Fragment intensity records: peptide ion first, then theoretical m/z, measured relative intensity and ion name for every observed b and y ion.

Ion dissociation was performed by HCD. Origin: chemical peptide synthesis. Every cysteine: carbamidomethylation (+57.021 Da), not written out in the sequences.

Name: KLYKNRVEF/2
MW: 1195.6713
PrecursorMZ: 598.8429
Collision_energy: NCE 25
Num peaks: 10
242.19 17 b2
451.78 10 b7²⁺
478.25 21 y7²⁺
516.30 56 b8²⁺
533.34 13 b4
534.80 41 y8²⁺
664.34 24 y5
792.44 19 y6
955.50 100 y7
1068.58 39 y8

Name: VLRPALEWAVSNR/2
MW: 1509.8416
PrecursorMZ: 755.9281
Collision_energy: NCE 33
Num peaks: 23
175.12 33 y1
213.16 14 b2
289.16 3 y2
369.26 58 b3
376.19 8 y3
475.26 5 y4
483.28 3 b8²⁺
518.80 8 b9²⁺
546.30 9 y5
571.80 11 y10²⁺
649.85 9 y11²⁺
706.39 5 y12²⁺
732.38 31 y6
779.48 28 b7
861.42 13 y7
965.56 7 b8
974.51 11 y8
1036.59 20 b9
1045.54 4 y9
1135.66 16 b10
1142.60 100 y10
1222.69 3 b11
1336.74 13 b12

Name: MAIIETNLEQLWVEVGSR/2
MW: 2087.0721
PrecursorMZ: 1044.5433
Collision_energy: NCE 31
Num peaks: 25
175.12 14 y1
203.08 80 b2
262.15 7 y2
316.17 100 b3
319.17 61 y3
418.24 40 y4
429.25 15 b4
547.28 68 y5
558.30 8 b5
646.35 52 y6
659.34 6 b6
773.39 10 b7
832.43 80 y7
886.47 15 b8
945.52 41 y8
1015.51 5 b9
1073.57 46 y9
1143.57 5 b10
1202.62 74 y10
1256.66 8 b11
1315.70 30 y11
1429.74 37 y12
1530.79 41 y13
1659.83 29 y14
1772.92 7 y15

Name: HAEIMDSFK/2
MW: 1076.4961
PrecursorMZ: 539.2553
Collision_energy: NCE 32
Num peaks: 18
147.11 45 y1
209.10 100 b2
291.64 1 b5²⁺
294.18 23 y2
338.15 23 b3
349.15 2 b6²⁺
381.21 51 y3
392.67 1 b7²⁺
451.23 23 b4
496.24 14 y4
582.27 11 b5
627.28 16 y5
697.30 30 b6
740.36 17 y6
784.33 19 b7
869.41 47 y7
931.40 6 b8
940.44 58 y8

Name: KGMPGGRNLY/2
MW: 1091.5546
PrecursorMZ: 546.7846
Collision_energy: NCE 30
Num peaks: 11
182.08 53 y1
186.12 9 b2
317.16 34 b3
388.71 20 y7²⁺
454.23 7 y8²⁺
456.25 12 b9²⁺
622.33 5 y5
679.35 11 y6
776.40 100 y7
907.45 6 y8
964.47 41 y9

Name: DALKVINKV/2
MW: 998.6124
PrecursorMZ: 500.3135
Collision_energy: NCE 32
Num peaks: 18
118.09 18 y1
187.07 92 b2
246.18 55 y2
300.16 38 b3
350.74 22 y6²⁺
360.22 41 y3
407.28 39 y7²⁺
428.25 31 b4
441.77 11 b8²⁺
442.80 25 y8²⁺
473.31 49 y4
527.32 100 b5
572.38 76 y5
640.40 62 b6
700.47 68 y6
754.45 35 b7
813.56 24 y7
882.54 7 b8

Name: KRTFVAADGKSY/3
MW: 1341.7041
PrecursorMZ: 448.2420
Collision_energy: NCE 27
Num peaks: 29
182.08 22 y1
267.16 7 b4²⁺
269.11 20 y2
285.13 3 y5²⁺
285.20 2 b2
316.70 38 b5²⁺
320.65 13 y6²⁺
352.22 30 b6²⁺
356.17 10 y7²⁺
386.25 1 b3
387.73 12 b7²⁺
397.21 8 y3
405.70 2 y8²⁺
445.25 14 b8²⁺
454.23 50 y4
473.76 4 b9²⁺
533.32 24 b4
537.81 22 b10²⁺
569.26 100 y5
581.32 21 b11²⁺
607.81 3 y11²⁺
632.39 52 b5
640.29 100 y6
703.42 39 b6
711.33 78 y7
774.46 6 b7
810.40 2 y8
889.49 8 b8
946.51 9 b9

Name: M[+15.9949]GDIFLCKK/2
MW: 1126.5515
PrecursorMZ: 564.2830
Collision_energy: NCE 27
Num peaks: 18
147.11 30 y1
205.06 66 b2
275.21 28 y2
320.09 100 b3
348.20 3 y5²⁺
404.74 14 y6²⁺
433.18 25 b4
435.24 53 y3
462.25 16 y7²⁺
490.77 11 y8²⁺
548.32 61 y4
580.24 18 b5
693.33 9 b6
695.39 94 y5
808.47 52 y6
853.36 4 b7
923.50 22 y7
980.52 25 y8

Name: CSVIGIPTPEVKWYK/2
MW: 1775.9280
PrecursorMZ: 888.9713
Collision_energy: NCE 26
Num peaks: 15
147.11 2 y1
248.07 2 b2
310.18 2 y2
347.14 23 b3
460.22 4 b4
517.24 22 b5
574.31 2 y9²⁺
624.35 3 y4
630.33 15 b6
715.91 3 y12²⁺
949.51 11 y7
1147.61 100 y9
1260.70 3 y10
1317.72 27 y11
1430.80 7 y12

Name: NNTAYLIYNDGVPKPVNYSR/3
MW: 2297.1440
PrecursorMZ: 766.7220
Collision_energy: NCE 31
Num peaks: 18
175.12 25 y1
229.09 59 b2
262.15 8 y2
330.14 16 b3
401.18 11 b4
480.77 17 y8²⁺
558.81 15 y10²⁺
616.33 9 y11²⁺
673.35 21 y12²⁺
735.38 73 y6
754.88 28 y13²⁺
811.42 18 y14²⁺
867.96 25 y15²⁺
949.49 19 y16²⁺
960.53 100 y8
1035.54 11 y18²⁺
1116.62 14 y10
1345.69 14 y12

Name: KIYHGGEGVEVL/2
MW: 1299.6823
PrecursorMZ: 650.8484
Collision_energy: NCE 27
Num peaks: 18
132.10 9 y1
231.17 15 y2
360.21 3 y3
405.25 2 b3
421.71 3 b8²⁺
471.25 14 b9²⁺
535.77 100 b10²⁺
542.31 7 b4
585.30 71 b11²⁺
599.33 1 b5
759.39 2 y8
785.39 5 b7
842.42 4 b8
896.45 5 y9
941.48 22 b9
1059.51 3 y10
1070.53 56 b10
1169.59 8 b11

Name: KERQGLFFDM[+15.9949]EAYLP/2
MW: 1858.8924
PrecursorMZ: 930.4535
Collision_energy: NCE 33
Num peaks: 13
116.07 69 y1
229.15 36 y2
503.78 10 b8²⁺
561.29 41 b9²⁺
634.81 16 b10²⁺
699.33 80 b11²⁺
712.41 17 b6
734.85 100 b12²⁺
816.38 56 b13²⁺
859.48 46 b7
872.92 25 b14²⁺
1006.55 13 b8
1121.57 48 b9

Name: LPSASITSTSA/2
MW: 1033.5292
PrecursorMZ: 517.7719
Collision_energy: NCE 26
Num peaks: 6
177.09 100 y2
211.14 15 b2
278.13 12 y3
670.38 20 b7
757.41 14 b8
858.46 24 b9

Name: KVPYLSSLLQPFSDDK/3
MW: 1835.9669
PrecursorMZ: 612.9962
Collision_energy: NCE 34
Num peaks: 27
147.11 5 y1
228.17 3 b2
262.14 18 y2
301.19 3 b5²⁺
344.71 1 b6²⁺
354.66 14 y6²⁺
377.17 7 y3
388.22 1 b7²⁺
444.76 1 b8²⁺
464.20 23 y4
488.29 6 b4
501.31 1 b9²⁺
601.37 4 b5
611.27 16 y5
675.35 1 y12²⁺
688.40 2 b6
708.32 100 y6
775.43 20 b7
836.38 4 y7
888.52 30 b8
949.46 7 y8
1001.60 9 b9
1062.55 1 y9
1129.66 2 b10
1149.58 1 y10
1236.61 1 y11
1349.69 1 y12